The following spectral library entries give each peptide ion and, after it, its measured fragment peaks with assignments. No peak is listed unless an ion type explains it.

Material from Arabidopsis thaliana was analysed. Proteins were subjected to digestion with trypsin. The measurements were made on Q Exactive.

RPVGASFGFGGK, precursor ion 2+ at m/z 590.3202
120.0820 (I=80) [immonium F];
129.1030 (I=100) [y1-H2O];
130.0870 (I=46) [y1-NH3];
147.1130 (I=61) [y1];
169.1340 (I=7) [int. PV-CO];
177.1030 (I=5) [int. FG-CO];
186.1250 (I=23) [y2-H2O];
187.1080 (I=8) [y2-NH3];
197.1290 (I=7) [int. PV];
204.1350 (I=61) [y2];
205.0980 (I=7) [int. FG];
261.1570 (I=98) [y3];
386.7110 (I=11) [b8 2+];
408.2250 (I=26) [y4];
465.2490 (I=26) [y5];
481.2910 (I=7) [b5];
550.3120 (I=6) [b6-H2O];
568.3250 (I=20) [b6];
581.3150 (I=33) [prec-H2O 2+];
581.8110 (I=38) [prec-NH3 2+];
612.3160 (I=13) [y6];
687.3980 (I=23) [a7];
699.3550 (I=10) [y7];
715.3940 (I=19) [b7];
744.4180 (I=14) [a8];
754.3990 (I=6) [b8-H2O];
755.3920 (I=12) [b8-NH3];
772.4140 (I=91) [b8];
827.4090 (I=14) [y9];
891.4880 (I=71) [a9];
919.4830 (I=43) [b9];
926.4720 (I=5) [y10];
948.5100 (I=25) [a10];
959.4810 (I=5) [b10-NH3];
976.5040 (I=41) [b10];
1005.5320 (I=23) [a11];
1016.5040 (I=7) [b11-NH3];
1023.5270 (I=21) [y11];
1033.5280 (I=41) [b11]
Confidence in the match: very strong, 99%

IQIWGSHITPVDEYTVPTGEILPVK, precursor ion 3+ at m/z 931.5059
129.1030 (I=8) [y1-H2O];
136.0760 (I=16) [immonium Y];
147.1130 (I=6) [y1];
169.1340 (I=8) [int. PV-CO];
171.1140 (I=5) [int. TP-CO];
197.1290 (I=8) [int. PV];
199.1090 (I=5) [int. TP];
225.1240 (I=6) [b2-NH3];
242.1510 (I=34) [b2];
245.0770 (I=6) [int. DE];
312.1560 (I=9) [int. PVD];
343.2350 (I=32) [y3];
355.2370 (I=8) [b3];
385.1730 (I=12) [int. PTGE];
441.2000 (I=10) [int. PVDE];
456.3200 (I=13) [y4];
477.2890 (I=16) [y9 2+];
498.2580 (I=18) [int. PTGEI];
569.4070 (I=4) [y5];
611.3430 (I=23) [int. PTGEIL];
738.8830 (I=4) [b13 2+];
755.4750 (I=9) [y7];
804.4220 (I=3) [b7-H2O];
805.4010 (I=4) [b7-NH3];
822.4300 (I=6) [b7];
856.5220 (I=8) [y8];
935.5240 (I=10) [b8];
953.5710 (I=100) [y9];
1018.5510 (I=5) [b9-H2O];
1036.5630 (I=26) [b9];
1052.6410 (I=10) [y10];
1153.6930 (I=11) [y11];
1225.6240 (I=4) [b22 2+];
1232.6801 (I=8) [b11];
1347.7040 (I=8) [b12];
1476.7610 (I=10) [b13];
1723.8510 (I=3) [b15-NH3]
Confidence in the match: very strong, 99%

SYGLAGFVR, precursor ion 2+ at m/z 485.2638
120.0820 (I=100) [immonium F];
129.0670 (I=5) [int. AG];
136.0760 (I=80) [immonium Y];
175.1200 (I=33) [y1];
223.1090 (I=96) [a2];
251.1050 (I=15) [b2];
257.1620 (I=4) [y2-NH3];
308.1260 (I=19) [b3];
478.2760 (I=17) [y4];
549.3180 (I=41) [y5];
662.4020 (I=4) [y6];
719.4240 (I=75) [y7]
Confidence in the match: very strong, 98%

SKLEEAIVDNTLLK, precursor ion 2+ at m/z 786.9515
129.1030 (I=100) [y1-H2O];
130.0870 (I=14) [y1-NH3];
147.1140 (I=21) [y1];
198.1240 (I=10) [b2-H2O];
216.1360 (I=46) [b2];
260.1990 (I=14) [y2];
311.2090 (I=21) [b3-H2O];
329.2210 (I=26) [b3];
373.2820 (I=7) [y3];
458.2620 (I=9) [b4];
474.3310 (I=7) [y4];
587.3050 (I=10) [b5];
588.3760 (I=21) [y5];
658.3480 (I=10) [b6];
703.4050 (I=22) [y6];
771.4300 (I=11) [b7];
915.5610 (I=26) [y8];
986.5980 (I=32) [y9];
1115.6420 (I=27) [y10];
1182.5909 (I=7) [b11-H2O];
1200.6169 (I=8) [b11];
1244.6810 (I=34) [y11];
1357.7640 (I=31) [y12]
Confidence in the match: very strong, 99%

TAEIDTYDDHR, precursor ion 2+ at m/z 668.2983
136.0770 (I=8) [immonium Y];
145.0980 (I=63) [a2];
155.0830 (I=6) [b2-H2O];
173.0930 (I=80) [b2];
175.1200 (I=25) [y1];
201.0890 (I=8) [int. AE];
201.1250 (I=12) [int. ID-CO];
229.1190 (I=18) [int. ID];
274.1380 (I=3) [a3];
302.1360 (I=54) [b3];
312.1800 (I=100) [y2];
340.1530 (I=4) [int. EID-H2O];
358.1610 (I=8) [int. EID];
427.2050 (I=15) [y3];
461.1900 (I=3) [y7 2+];
542.2390 (I=12) [y4];
573.2560 (I=8) [y9-H2O 2+];
705.2970 (I=25) [y5];
806.3490 (I=46) [y6];
903.3630 (I=8) [y7-H2O];
904.3500 (I=4) [y7-NH3];
921.3760 (I=69) [y7];
1034.4580 (I=38) [y8];
1163.5040 (I=15) [y9]
Confidence in the match: very strong, 99%